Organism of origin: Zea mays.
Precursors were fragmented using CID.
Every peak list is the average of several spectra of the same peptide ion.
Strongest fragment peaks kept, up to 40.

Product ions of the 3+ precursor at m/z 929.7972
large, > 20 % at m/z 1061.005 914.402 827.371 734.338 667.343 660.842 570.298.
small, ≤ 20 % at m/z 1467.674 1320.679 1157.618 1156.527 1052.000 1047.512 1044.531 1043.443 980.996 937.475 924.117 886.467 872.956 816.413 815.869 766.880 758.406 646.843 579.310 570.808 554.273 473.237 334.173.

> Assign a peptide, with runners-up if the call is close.
1) RPEYLVQGTLYPDVIESC[+57.0215]PPPGSGR - firm, 99%

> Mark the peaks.
667.343: y7
734.338: y14++
1061.005: b18++
660.842: b11++
827.371: y8
914.402: y9
816.413: b14++
1043.443: y10
334.173: y7++
937.475: b16++
1052.000: b18-H2O++
579.310: b10++
872.956: b15++
1320.679: b11
1157.618: b10
815.869: y15++
1156.527: y11
980.996: b17++
473.237: y5
758.406: b6
924.117: parent-NH3+++
766.880: b13++
1467.674: y14
886.467: b7
554.273: internal-PDVIE
1044.531: b9

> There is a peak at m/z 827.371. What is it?
The peak at m/z 827.371 is assigned to y8, which represents the last 8 residues (CPPPGSGR), charge 1+.

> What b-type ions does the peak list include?
b6, b7, b9, b10, b11, b13, b14, b15, b16, b17 and b18.

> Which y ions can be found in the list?
y5, y7, y8, y9, y10, y11, y14 and y15.